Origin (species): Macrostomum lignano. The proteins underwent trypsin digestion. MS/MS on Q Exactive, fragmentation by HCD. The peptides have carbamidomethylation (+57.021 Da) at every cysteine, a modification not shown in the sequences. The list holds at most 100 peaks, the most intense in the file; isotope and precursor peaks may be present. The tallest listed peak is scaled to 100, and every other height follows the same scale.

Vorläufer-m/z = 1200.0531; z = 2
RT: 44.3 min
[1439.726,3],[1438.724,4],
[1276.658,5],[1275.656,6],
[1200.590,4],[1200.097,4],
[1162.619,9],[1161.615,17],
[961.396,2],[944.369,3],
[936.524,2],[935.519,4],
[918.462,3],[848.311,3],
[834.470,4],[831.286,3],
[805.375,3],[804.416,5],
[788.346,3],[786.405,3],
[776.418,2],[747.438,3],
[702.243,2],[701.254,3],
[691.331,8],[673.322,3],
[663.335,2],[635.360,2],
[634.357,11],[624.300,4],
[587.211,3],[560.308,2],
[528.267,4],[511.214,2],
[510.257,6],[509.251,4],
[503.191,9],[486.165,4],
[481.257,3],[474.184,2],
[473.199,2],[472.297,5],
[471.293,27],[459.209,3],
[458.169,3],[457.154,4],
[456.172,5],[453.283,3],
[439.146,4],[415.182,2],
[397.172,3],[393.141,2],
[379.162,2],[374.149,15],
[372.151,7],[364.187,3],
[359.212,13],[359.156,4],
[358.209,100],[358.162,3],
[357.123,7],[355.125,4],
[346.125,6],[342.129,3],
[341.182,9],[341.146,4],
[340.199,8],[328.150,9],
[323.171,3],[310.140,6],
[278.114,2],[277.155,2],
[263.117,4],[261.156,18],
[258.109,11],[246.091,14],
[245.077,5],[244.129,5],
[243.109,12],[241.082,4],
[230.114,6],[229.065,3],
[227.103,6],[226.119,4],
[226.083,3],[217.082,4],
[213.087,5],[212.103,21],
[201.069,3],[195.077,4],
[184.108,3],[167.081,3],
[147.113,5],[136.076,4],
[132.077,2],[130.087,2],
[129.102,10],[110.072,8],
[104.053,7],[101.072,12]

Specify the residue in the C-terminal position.
Lysine (K).

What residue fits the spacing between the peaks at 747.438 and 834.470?
The peaks are 87.032 apart, matching serine (S) with residue mass 87.032.

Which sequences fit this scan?
MNQETDELYNPETSLYLPNK, probability 98%

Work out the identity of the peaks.
immonium Q = 101.072, immonium M = 104.053, y1-H2O = 129.102, y1-NH3 = 130.087, immonium Y = 136.076, y1 = 147.113, internal-NP-CO = 184.108, internal-NP = 212.103, internal-TD = 217.082, internal-PE = 227.103, b2-NH3 = 229.065, internal-QE-CO = 230.114, internal-NQ = 243.109, y2-NH3 = 244.129, internal-DE = 245.077, b2 = 246.091, internal-QE = 258.109, y2 = 261.156, internal-LY = 277.155, internal-YN = 278.114, internal-PET-H2O = 310.140, internal-PET = 328.150, y3-H2O = 340.199, internal-NPE = 341.146, y3-NH3 = 341.182, internal-ETD = 346.125, b3-NH3 = 357.123, internal-DEL = 358.162, y3 = 358.209, internal-QET = 359.156, y3 isotope = 359.212, internal-SLY = 364.187, internal-NQE = 372.151, b3 = 374.149, internal-PETS = 415.182, y4-H2O = 453.283, internal-TDEL = 459.209, y4 = 471.293, y4 isotope = 472.297, internal-NQET = 473.199, internal-QETD = 474.184, b4-NH3 = 486.165, b4 = 503.191, internal-PETSL = 528.267, b5-NH3 = 587.211, y5 = 634.357, y5 isotope = 635.360, internal-PETSLY = 691.331, b6-H2O = 701.254, b6-NH3 = 702.243, y6 = 747.438, b7-NH3 = 831.286, y7 = 834.470, b7 = 848.311, y8 = 935.519, y8 isotope = 936.524, b8-NH3 = 944.369, b8 = 961.396, y10 = 1161.615, y10 isotope = 1162.619, y11 = 1275.656, y11 isotope = 1276.658, y12 = 1438.724, y12 isotope = 1439.726

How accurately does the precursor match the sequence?
Calculated m/z 1200.0572 implies an error of -3.4 ppm.

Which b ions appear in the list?
b2, b3, b4, b7 and b8.

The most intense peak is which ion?
m/z 358.209 corresponds to y3, i.e. the last 3 residues (PNK), charge 1+.